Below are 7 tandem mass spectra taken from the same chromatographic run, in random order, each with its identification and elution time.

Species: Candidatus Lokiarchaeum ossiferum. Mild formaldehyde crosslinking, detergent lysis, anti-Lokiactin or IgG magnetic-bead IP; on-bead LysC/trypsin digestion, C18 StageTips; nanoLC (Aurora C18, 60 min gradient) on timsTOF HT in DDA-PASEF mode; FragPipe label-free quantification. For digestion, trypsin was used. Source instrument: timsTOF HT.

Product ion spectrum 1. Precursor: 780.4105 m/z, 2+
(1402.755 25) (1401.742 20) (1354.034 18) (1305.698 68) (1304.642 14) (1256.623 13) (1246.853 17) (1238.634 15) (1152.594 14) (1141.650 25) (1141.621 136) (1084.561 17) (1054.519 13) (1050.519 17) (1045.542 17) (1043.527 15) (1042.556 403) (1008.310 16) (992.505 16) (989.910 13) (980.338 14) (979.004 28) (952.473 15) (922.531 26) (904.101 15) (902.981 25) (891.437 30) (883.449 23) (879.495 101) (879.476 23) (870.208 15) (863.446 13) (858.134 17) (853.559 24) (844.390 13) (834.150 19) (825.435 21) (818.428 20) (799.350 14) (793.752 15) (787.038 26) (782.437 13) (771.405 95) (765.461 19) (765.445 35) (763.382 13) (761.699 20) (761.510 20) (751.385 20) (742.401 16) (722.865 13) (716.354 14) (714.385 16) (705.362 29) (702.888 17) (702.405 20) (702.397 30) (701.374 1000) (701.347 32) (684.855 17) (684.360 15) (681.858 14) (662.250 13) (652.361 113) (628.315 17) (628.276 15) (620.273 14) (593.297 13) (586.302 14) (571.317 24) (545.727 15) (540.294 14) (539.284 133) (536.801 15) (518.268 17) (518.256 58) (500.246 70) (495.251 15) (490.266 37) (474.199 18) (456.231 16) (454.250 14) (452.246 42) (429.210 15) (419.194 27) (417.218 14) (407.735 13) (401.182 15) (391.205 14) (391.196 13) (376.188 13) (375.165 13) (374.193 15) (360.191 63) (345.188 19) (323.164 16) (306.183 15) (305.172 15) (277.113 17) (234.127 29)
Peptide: GTPYVYNLLSFASK
Conf.: high
Peak identities:
m/z 360.191: internal PYV
m/z 391.196: a4
m/z 401.182: b4-H2O
m/z 419.194: b4
m/z 452.246: y4
m/z 490.266: a5
m/z 500.246: b5-H2O
m/z 518.256: b5
m/z 539.284: y5
m/z 571.317: y10²⁺
m/z 652.361: y6
m/z 701.374: y12²⁺
m/z 765.445: y7
m/z 771.405: parent-H2O²⁺
m/z 879.495: y8
m/z 891.437: b8-NH3
m/z 1042.556: y9
m/z 1141.621: y10
m/z 1401.742: y12
m/z 1402.755: y12 13C
Retention time: 60.6 min

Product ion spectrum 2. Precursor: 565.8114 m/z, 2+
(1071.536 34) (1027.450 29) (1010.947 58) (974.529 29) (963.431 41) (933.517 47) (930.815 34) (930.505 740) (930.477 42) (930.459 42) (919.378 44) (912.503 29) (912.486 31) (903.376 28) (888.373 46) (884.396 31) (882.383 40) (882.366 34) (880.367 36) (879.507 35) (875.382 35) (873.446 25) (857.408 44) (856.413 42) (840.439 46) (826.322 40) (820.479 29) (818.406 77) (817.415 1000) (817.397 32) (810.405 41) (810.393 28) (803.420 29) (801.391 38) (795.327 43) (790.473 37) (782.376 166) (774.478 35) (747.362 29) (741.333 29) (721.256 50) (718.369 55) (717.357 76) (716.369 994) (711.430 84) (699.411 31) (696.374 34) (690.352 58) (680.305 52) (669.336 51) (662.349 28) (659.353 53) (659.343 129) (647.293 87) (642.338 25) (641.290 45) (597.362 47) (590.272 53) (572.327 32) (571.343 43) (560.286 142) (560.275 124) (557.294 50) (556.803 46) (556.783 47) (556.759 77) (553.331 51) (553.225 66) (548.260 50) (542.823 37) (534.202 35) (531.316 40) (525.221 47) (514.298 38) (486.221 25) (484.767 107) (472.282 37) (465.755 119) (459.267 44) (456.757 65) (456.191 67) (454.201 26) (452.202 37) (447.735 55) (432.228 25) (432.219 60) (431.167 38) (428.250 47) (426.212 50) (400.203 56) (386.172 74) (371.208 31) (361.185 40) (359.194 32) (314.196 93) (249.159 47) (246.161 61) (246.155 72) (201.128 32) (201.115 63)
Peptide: TVITGVQADAR
Conf.: high
Peak identities:
m/z 246.155: y2
m/z 361.185: y3
m/z 400.203: y8-H2O²⁺
m/z 432.219: y4
m/z 456.757: y9-H2O²⁺
m/z 465.755: y9²⁺
m/z 472.282: b5
m/z 553.331: b6-H2O
m/z 556.803: parent-H2O²⁺
m/z 557.294: parent-NH3²⁺
m/z 560.275: y5
m/z 571.343: b6
m/z 659.343: y6
m/z 699.411: b7
m/z 716.369: y7
m/z 817.415: y8
m/z 912.486: y9-H2O
m/z 930.505: y9
Retention time: 27.2 min

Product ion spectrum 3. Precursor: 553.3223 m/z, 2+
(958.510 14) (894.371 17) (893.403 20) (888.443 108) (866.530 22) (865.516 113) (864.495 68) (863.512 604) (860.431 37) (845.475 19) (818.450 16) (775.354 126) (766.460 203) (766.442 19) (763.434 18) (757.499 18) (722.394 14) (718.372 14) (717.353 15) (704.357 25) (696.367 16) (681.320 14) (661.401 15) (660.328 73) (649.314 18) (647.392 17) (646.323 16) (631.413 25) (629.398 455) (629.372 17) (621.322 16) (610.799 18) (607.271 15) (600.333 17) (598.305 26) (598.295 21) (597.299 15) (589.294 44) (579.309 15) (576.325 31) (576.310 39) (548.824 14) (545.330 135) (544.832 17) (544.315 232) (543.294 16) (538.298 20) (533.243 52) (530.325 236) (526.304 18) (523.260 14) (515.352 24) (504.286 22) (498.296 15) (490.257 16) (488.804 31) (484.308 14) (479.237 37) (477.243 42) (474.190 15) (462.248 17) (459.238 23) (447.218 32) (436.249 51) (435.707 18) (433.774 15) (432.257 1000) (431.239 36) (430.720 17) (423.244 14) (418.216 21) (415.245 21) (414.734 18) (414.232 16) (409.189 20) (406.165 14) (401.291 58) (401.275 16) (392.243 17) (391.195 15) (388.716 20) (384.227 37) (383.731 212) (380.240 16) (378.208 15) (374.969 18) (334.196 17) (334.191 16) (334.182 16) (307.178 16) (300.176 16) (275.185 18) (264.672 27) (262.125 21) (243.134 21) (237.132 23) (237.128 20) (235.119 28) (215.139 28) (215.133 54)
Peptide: EIPHVEIIR
Conf.: high
Peak identities:
m/z 215.139: a2
m/z 235.119: internal PH
m/z 237.132: internal HV
m/z 243.134: b2
m/z 383.731: y6²⁺
m/z 401.291: y3
m/z 432.257: y7²⁺
m/z 459.238: b4-H2O
m/z 477.243: b4
m/z 488.804: y8²⁺
m/z 530.325: y4
m/z 544.315: parent-H2O²⁺
m/z 576.310: b5
m/z 629.398: y5
m/z 766.460: y6
m/z 818.450: b7
m/z 863.512: y7
Retention time: 37.5 min

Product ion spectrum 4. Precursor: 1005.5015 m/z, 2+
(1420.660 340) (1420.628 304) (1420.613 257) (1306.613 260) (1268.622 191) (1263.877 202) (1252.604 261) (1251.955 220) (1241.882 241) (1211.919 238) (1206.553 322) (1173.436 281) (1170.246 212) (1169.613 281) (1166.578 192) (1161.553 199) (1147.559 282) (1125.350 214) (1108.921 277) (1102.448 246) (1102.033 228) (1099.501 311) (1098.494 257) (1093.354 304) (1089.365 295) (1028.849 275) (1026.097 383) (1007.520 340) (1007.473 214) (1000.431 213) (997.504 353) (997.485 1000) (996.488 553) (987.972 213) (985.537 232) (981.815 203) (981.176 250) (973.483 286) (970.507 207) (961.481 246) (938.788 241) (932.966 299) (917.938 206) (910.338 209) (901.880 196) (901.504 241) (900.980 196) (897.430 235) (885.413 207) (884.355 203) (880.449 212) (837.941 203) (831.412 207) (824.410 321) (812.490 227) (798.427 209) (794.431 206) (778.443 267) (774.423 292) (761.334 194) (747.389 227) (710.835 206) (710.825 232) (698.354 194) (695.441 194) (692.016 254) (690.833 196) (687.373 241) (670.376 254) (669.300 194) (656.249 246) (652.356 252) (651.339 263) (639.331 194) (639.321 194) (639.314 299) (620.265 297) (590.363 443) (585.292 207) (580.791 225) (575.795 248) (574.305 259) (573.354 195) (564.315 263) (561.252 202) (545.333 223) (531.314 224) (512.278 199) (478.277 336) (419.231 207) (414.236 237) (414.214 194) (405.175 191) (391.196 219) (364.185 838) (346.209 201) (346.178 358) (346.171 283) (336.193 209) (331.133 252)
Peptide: YSLLLNTDEYFSGVNFK
Conf.: high
Peak identities:
m/z 336.193: a3
m/z 346.178: b3-H2O
m/z 364.185: b3
m/z 391.196: y3-NH3
m/z 564.315: y5
m/z 590.363: b5
m/z 651.339: y6
m/z 687.373: b6-NH3
m/z 710.825: y12²⁺
m/z 798.427: y7
m/z 880.449: y15²⁺
m/z 961.481: y8
m/z 996.488: parent-H2O²⁺
m/z 1306.613: y11
m/z 1420.628: y12
Retention time: 61.4 min

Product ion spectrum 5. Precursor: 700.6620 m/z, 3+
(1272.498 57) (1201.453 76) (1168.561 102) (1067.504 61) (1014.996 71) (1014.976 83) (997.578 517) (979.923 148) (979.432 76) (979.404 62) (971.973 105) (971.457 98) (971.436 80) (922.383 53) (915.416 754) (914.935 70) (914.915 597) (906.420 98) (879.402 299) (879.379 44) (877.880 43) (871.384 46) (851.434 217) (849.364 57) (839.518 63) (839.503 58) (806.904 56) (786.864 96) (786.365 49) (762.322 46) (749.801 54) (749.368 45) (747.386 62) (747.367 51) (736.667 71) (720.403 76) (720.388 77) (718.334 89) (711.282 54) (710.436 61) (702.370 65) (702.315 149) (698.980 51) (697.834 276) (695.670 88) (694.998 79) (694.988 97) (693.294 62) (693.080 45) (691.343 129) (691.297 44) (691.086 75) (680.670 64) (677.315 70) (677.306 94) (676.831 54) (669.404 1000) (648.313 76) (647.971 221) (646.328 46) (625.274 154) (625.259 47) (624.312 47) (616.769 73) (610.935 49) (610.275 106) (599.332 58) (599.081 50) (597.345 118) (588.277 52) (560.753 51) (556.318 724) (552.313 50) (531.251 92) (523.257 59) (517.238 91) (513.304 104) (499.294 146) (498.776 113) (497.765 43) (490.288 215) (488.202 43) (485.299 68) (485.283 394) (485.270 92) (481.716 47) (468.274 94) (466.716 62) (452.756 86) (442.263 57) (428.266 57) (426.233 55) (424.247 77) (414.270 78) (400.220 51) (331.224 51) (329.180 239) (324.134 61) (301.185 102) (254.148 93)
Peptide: ASIAGEHHETSEMYPEIAK
Conf.: high
Peak identities:
m/z 254.148: b3-H2O
m/z 329.180: internal SIAG
m/z 400.220: b5
m/z 442.263: y4-H2O
m/z 466.716: b9²⁺
m/z 517.238: b10²⁺
m/z 560.753: b11²⁺
m/z 610.275: y16³⁺
m/z 625.274: b12²⁺
m/z 647.971: y17³⁺
m/z 648.313: b7-H2O
m/z 694.988: parent-NH3³⁺
m/z 720.388: y6
m/z 786.365: y13²⁺
m/z 851.434: y7
m/z 879.402: y15²⁺
m/z 914.915: y16²⁺
m/z 915.416: y16²⁺ 13C
m/z 971.457: y17²⁺
m/z 1014.976: y18²⁺
m/z 1067.504: y9
m/z 1168.561: y10
Retention time: 30.1 min

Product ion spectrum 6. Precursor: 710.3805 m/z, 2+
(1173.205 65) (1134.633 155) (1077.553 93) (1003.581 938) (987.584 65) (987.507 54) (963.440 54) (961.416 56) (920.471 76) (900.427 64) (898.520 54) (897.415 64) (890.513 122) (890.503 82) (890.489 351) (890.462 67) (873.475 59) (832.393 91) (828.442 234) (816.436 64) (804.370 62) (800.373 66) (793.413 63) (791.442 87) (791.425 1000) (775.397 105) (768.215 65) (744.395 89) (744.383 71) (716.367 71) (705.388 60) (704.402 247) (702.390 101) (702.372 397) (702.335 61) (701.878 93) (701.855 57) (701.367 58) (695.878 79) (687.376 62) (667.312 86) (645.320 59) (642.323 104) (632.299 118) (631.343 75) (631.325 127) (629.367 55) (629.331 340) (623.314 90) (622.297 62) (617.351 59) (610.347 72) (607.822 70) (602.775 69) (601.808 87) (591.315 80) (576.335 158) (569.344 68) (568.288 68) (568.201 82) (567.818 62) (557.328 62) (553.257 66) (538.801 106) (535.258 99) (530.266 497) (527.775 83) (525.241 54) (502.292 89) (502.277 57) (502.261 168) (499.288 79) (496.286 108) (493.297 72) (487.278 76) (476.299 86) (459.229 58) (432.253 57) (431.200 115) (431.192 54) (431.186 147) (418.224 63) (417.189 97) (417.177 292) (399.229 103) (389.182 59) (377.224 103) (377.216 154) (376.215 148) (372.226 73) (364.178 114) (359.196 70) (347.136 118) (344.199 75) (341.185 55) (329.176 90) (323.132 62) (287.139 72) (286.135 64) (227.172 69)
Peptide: ADVMLVSQTVTQK
Conf.: high
Peak identities:
m/z 286.135: b3
m/z 344.199: internal VML
m/z 359.196: y3-NH3
m/z 376.215: y3
m/z 417.177: b4
m/z 459.229: internal DVML
m/z 493.297: y9-H2O²⁺
m/z 502.292: y9²⁺
m/z 530.266: b5
m/z 567.818: y10²⁺
m/z 576.335: y5
m/z 617.351: y11²⁺
m/z 629.331: b6
m/z 687.376: y6-NH3
m/z 701.367: parent-H2O²⁺
m/z 701.855: parent-NH3²⁺
m/z 704.402: y6
m/z 716.367: b7
m/z 791.425: y7
m/z 873.475: y8-NH3
m/z 890.489: y8
m/z 1003.581: y9
m/z 1134.633: y10
Retention time: 37.5 min

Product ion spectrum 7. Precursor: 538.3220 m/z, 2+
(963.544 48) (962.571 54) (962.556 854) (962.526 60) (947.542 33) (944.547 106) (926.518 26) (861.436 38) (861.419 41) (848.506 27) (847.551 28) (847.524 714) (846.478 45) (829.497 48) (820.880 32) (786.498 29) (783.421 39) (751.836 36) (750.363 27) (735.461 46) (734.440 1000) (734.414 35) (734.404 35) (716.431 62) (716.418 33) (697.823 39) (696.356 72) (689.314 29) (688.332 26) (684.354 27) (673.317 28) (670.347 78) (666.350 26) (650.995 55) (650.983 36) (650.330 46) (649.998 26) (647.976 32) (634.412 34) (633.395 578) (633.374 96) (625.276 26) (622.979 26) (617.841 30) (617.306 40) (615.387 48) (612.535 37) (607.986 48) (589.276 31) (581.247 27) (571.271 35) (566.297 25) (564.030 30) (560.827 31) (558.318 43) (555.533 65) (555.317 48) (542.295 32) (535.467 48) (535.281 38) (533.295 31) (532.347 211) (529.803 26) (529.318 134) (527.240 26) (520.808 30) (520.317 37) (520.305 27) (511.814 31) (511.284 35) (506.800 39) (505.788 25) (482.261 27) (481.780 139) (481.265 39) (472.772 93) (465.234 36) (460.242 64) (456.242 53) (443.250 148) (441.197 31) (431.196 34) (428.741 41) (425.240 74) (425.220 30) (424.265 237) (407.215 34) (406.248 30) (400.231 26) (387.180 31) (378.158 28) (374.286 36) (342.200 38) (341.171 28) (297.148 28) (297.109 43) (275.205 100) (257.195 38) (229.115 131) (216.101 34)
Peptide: IDLTTGTVKK
Conf.: high
Peak identities:
m/z 229.115: b2
m/z 257.195: y2-H2O
m/z 275.205: y2
m/z 342.200: b3
m/z 424.265: y8²⁺
m/z 425.240: b4-H2O
m/z 443.250: b4
m/z 472.772: y9-H2O²⁺
m/z 481.780: y9²⁺
m/z 529.318: parent-H2O²⁺
m/z 529.803: parent-NH3²⁺
m/z 532.347: y5
m/z 615.387: y6-H2O
m/z 633.395: y6
m/z 684.354: b7-H2O
m/z 716.431: y7-H2O
m/z 734.440: y7
m/z 783.421: b8-H2O
m/z 847.524: y8
m/z 944.547: y9-H2O
m/z 962.556: y9
Retention time: 25.3 min